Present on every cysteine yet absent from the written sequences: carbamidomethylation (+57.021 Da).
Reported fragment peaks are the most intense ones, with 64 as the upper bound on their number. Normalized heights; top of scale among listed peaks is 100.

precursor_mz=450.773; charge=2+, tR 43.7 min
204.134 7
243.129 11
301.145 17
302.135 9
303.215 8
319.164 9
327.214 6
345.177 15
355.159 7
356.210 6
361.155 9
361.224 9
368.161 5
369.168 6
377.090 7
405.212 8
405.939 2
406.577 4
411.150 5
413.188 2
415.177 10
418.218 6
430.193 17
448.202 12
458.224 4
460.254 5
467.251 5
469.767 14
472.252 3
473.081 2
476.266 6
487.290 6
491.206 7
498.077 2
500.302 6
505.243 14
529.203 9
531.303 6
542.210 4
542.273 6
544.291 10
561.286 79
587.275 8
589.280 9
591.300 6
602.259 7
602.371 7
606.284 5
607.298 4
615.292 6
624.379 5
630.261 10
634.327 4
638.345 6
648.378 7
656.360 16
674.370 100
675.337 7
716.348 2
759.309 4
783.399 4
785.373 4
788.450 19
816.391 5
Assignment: IIILEDGK (confidence 0.99)
Modifications: none
Molecular formula: C41H73N9O13
Calculated monoisotopic mass: 899.5328 Da
From protein: ATP-binding cassette, subfamily B (SAMN05444388_10661, A0A1M5PVC2)
Taxon: Flavobacterium johnsoniae
Measured neutral mass: 899.531 Da
Peak labels:
204.13,y2
302.14,y3-NH3
319.16,y3
430.19,y4-H2O
448.20,y4
561.29,y5
656.36,y6-H2O
674.37,y6

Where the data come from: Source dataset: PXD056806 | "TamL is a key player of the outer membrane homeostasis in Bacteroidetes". Sample organism: Flavobacterium johnsoniae. Conditions of this sample: medium: CYE medium. Proteolysis: trypsin. Acquisition instrument: timsTOF Pro.